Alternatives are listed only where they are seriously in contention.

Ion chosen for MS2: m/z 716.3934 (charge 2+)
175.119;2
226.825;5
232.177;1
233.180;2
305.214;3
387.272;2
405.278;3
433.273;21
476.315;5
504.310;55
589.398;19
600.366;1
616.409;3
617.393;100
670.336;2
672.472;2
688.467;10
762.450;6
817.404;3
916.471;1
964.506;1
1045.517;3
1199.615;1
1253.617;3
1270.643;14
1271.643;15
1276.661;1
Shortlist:
- (tmtpro)-YSDFVEIVR: 0.90
Theoretical neutral mass: 1430.7730 Da
Explained intensity: 8%
Order not shown by the fragments: S2-D3, I7-V8
Labelled peaks:
| m/z | ion |
|---|---|
| 175.12 | y1 |
| 305.21 | tag ion |
| 387.27 | y3 |
| 670.34 | b3 |
| 762.45 | y6 |
| 817.40 | b4 |
| 916.47 | b5 |
| 964.51 | y8 |
| 1045.52 | b6 |

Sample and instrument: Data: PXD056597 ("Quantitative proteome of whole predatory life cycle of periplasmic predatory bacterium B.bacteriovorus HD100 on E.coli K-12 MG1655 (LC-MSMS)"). Taxon: Bdellovibrio bacteriovorus HD100. Recorded for this sample: strain: HD100 and K-12 MG1655; material: cell pellet; genotype: wild type; medium: Ca/HEPES buffer. Cleavage enzyme: trypsin. Data acquired on Orbitrap Fusion Lumos.